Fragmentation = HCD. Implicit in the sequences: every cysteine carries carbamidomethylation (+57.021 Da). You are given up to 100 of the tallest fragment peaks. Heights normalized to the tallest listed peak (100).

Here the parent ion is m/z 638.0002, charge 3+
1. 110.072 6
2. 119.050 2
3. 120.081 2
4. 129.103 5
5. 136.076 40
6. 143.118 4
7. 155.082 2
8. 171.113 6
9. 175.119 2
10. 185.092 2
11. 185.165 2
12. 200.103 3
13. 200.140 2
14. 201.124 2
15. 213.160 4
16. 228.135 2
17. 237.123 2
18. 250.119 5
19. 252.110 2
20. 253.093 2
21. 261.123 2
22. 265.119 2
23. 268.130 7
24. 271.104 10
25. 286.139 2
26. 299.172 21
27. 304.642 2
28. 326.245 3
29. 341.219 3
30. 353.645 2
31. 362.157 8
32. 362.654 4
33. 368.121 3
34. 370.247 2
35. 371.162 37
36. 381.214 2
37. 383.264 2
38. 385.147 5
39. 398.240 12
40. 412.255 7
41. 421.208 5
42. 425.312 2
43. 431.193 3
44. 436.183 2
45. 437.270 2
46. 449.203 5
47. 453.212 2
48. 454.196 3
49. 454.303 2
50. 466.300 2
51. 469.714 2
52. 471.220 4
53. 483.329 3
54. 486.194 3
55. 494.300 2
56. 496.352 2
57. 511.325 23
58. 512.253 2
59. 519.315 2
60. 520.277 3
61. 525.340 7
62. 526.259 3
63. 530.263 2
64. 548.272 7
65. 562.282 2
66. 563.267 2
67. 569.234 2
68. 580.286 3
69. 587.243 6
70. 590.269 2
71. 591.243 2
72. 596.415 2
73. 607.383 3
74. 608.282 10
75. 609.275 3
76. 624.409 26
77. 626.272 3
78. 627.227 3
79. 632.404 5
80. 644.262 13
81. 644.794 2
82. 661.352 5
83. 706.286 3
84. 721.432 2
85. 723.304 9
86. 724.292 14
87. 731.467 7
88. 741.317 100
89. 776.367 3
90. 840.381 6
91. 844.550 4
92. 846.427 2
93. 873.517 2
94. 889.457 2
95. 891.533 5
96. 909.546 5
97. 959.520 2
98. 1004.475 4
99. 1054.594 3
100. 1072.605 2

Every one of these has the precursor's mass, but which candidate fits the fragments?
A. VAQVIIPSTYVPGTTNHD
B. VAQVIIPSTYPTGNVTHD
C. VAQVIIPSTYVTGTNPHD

Best fit: A

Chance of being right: 0.99
Peak identities:
| m/z | ion |
|---|---|
| 110.072 | immonium H |
| 136.076 | immonium Y |
| 143.118 | a2 |
| 155.082 | internal PG |
| 171.113 | b2 |
| 185.092 | internal PS |
| 185.165 | internal VI-CO |
| 200.103 | internal AQ |
| 200.140 | internal QV-CO |
| 213.160 | internal VI |
| 228.135 | internal QV |
| 237.123 | internal TY-CO |
| 252.110 | internal NH |
| 253.093 | y2-H2O |
| 265.119 | internal TY |
| 268.130 | internal PST-H2O |
| 271.104 | y2 |
| 286.139 | internal PST |
| 299.172 | b3 |
| 326.245 | internal VII |
| 341.219 | internal QVI |
| 362.157 | y7-H2O(2+) |
| 368.121 | y3-NH3 |
| 370.247 | a4 |
| 371.162 | y7(2+) |
| 381.214 | b4-NH3 |
| 385.147 | y3 |
| 398.240 | b4 |
| 412.255 | internal AQVI |
| 449.203 | internal PSTY |
| 454.303 | internal QVII |
| 471.220 | internal PGTTN |
| 483.329 | a5 |
| 486.194 | y4 |
| 494.300 | b5-NH3 |
| 511.325 | b5 |
| 548.272 | internal PSTYV |
| 569.234 | y5-H2O |
| 587.243 | y5 |
| 596.415 | a6 |
| 607.383 | b6-NH3 |
| 608.282 | internal PGTTNH |
| 624.409 | b6 |
| 644.262 | y6 |
| 644.794 | y12(2+) |
| 723.304 | y7-H2O |
| 724.292 | y7-NH3 |
| 741.317 | y7 |
| 840.381 | y8 |
| 891.533 | b9-H2O |
| 909.546 | b9 |
| 1054.594 | b10-H2O |
| 1072.605 | b10 |